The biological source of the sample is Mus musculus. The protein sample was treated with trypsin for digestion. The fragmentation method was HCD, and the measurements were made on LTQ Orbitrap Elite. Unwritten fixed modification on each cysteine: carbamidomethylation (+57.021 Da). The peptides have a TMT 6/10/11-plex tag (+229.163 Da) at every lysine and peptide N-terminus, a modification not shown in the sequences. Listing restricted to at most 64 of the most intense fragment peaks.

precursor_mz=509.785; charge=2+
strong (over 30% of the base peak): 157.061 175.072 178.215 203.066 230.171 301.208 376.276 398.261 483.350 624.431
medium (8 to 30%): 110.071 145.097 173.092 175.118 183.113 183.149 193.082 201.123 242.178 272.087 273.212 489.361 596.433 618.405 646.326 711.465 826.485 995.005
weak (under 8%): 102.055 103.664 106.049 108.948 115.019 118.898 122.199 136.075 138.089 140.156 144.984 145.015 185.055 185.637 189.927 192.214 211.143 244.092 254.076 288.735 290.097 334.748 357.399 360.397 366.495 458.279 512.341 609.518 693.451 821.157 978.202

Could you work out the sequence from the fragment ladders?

Precursor neutral mass is 1017.555 Da (m/z 509.785, charge state 2+).

b series, N-terminal residue first, counted from a proton (1.007):
b1 301.208: +300.201 = A with the terminal +229.16
b2 398.261: +97.053 = P
b4 624.431: +226.170 = maybe L/I + L/I
b5 711.465: +87.034 = S
b6 826.485: +115.020 = D
MH+ - H2O - last b ion: 174.07 = maybe S + S

Sequence with mass gaps: AP[gap 226.170]SD[gap 174.07].

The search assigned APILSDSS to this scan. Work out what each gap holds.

226.170: IL, 226.168 by calculation
174.07: SS, 174.064 by calculation
Peptide mass: 1017.555 Da (calculated).

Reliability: high
Ion assignments: 106.049: y(1), 175.072: y(2)-H2O, 193.082: y(2), 230.171: cleaved tag, 273.212: a(1), 290.097: y(3)-H2O, 301.208: b(1), 398.261: b(2), 483.350: a(3), 596.433: a(4), 624.431: b(4), 693.451: b(5)-H2O, 711.465: b(5), 826.485: b(6)